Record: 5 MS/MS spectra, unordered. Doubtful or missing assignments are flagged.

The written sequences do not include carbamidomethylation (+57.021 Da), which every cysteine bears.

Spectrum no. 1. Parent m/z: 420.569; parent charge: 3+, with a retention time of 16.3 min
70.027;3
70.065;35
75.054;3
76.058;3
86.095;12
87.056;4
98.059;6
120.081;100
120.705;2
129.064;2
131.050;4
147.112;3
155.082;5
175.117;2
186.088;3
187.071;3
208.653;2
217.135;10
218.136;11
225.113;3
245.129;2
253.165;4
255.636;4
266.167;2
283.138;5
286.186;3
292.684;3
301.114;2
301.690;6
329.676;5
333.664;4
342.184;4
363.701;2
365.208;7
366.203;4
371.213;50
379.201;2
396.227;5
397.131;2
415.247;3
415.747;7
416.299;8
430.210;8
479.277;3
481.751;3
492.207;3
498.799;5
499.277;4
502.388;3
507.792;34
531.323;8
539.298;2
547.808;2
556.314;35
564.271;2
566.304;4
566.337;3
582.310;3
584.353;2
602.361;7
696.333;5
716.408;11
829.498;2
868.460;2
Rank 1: FPGQLNADLRK isolated at M+1
ID confidence: 90%
Peak identities: 70.065 immonium P, 86.095 immonium L/I, 87.056 immonium N, 120.081 immonium F, 147.112 y1, 155.082 int. PG, 186.088 int. GQ, 187.071 int. AD, 208.653 y3++, 217.135 a2, 245.129 b2, 266.167 y4++, 283.138 int. PGQ, 286.186 y2-NH3, 292.684 y5-H2O++, 301.114 int. NAD, 301.690 y5++, 371.213 y10+++, 396.227 int. PGQL, 415.247 y7++, 415.747 y7++ iso1, 416.299 y3, 430.210 b4, 479.277 y8++, 499.277 y9-NH3++, 507.792 y9++, 531.323 y4, 547.808 y10-NH3++, 556.314 y10++, 584.353 y5-H2O, 602.361 y5, 716.408 y6, 829.498 y7

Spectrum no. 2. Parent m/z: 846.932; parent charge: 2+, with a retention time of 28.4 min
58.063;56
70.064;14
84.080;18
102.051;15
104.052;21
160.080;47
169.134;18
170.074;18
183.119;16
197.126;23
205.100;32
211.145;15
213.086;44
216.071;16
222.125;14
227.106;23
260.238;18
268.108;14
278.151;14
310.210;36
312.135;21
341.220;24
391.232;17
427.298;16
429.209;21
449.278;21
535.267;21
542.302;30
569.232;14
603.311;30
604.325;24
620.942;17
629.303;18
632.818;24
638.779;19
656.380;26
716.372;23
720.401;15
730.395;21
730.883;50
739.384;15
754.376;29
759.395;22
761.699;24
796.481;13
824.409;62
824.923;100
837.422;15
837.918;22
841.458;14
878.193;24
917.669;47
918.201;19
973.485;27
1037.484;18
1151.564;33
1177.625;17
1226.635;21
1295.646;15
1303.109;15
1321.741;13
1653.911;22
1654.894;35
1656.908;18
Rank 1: EWLLLELEMYPEK
ID confidence: 60%
Peak identities: 70.064 immonium P, 84.080 immonium K-NH3, 104.052 immonium M, 429.209 b3, 542.302 b4, 632.818 y10++, 837.918 precursor-H2O++, 1151.564 y9

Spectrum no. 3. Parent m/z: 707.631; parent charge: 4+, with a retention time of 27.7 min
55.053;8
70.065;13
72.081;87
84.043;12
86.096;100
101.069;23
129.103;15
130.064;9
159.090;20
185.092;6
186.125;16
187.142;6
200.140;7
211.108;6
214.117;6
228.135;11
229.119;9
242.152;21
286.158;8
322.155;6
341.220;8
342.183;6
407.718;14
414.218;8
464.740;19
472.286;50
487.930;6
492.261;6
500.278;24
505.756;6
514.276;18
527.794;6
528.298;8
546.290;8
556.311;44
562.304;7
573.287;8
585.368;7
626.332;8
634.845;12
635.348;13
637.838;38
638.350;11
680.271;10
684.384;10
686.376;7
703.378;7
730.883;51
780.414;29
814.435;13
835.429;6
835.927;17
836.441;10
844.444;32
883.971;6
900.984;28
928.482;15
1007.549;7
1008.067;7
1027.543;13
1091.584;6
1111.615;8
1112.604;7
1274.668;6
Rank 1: LDKDTLQNVLQVWYGPDEKIPSIR
ID confidence: 99%
Peak identities: 70.065 immonium P, 72.081 immonium V, 84.043 immonium E-H2O, 86.096 immonium L/I, 101.069 immonium Q, 159.090 immonium W, 185.092 int. PS, 186.125 int. NV-CO, 211.108 b2-H2O, 214.117 int. NV, 228.135 y4-NH3++, 229.119 b2, 242.152 int. LQ, 286.158 int. VW, 341.220 int. VLQ, 407.718 b7++, 464.740 b8++, 472.286 y4, 505.756 b9-NH3++, 514.276 b9++, 527.794 y9++, 556.311 y10++, 562.304 b10-NH3++, 573.287 b5, 585.368 y5, 626.332 b11-NH3++, 634.845 b11++, 635.348 b11++ iso1, 637.838 y11++, 684.384 b12++, 686.376 b6, 703.378 precursor-NH3++++, 730.883 y12++, 780.414 y13++, 814.435 b7, 835.429 y14-H2O++, 835.927 y14-NH3++, 844.444 y14++, 900.984 y15++, 928.482 b8, 1007.549 y17++, 1027.543 b9, 1111.615 y10, 1274.668 y11

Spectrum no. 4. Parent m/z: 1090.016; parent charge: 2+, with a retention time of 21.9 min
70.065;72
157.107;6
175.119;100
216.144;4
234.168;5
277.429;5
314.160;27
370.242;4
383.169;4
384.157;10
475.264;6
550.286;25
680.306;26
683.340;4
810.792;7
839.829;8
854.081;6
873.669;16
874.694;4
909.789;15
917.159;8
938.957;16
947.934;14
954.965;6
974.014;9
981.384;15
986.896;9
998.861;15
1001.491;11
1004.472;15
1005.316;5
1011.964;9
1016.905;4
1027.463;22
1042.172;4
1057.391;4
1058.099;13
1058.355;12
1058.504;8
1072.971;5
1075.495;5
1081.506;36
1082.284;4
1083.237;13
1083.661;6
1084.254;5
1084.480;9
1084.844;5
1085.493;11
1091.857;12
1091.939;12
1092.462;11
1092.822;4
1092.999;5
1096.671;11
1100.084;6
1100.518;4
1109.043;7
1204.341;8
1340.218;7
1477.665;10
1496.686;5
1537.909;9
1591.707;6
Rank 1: RSYLYNYEGSMLNGLQDR
ID confidence: 90%
Peak identities: 157.107 y1-H2O, 175.119 y1, 216.144 a2, 683.340 b5, 1011.964 y17++, 1081.506 precursor-NH3++, 1477.665 b12, 1496.686 y13, 1591.707 b13

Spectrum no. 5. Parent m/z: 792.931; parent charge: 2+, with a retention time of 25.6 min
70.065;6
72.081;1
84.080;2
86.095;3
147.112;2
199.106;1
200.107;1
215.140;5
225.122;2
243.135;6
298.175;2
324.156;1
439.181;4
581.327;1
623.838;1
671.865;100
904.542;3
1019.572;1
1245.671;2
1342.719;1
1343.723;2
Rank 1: ELPPEDPLLSAYIK
ID confidence: 90%
Peak identities: 70.065 immonium P, 84.080 immonium K-NH3, 86.095 immonium L/I, 147.112 y1, 215.140 a2, 225.122 b2-H2O, 243.135 b2, 324.156 int. PPE, 439.181 int. PPED, 581.327 y5, 671.865 y12++, 904.542 y8, 1019.572 y9, 1245.671 y11, 1342.719 y12

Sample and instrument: Digest: trypsin. For these spectra the fragmentation method was CID.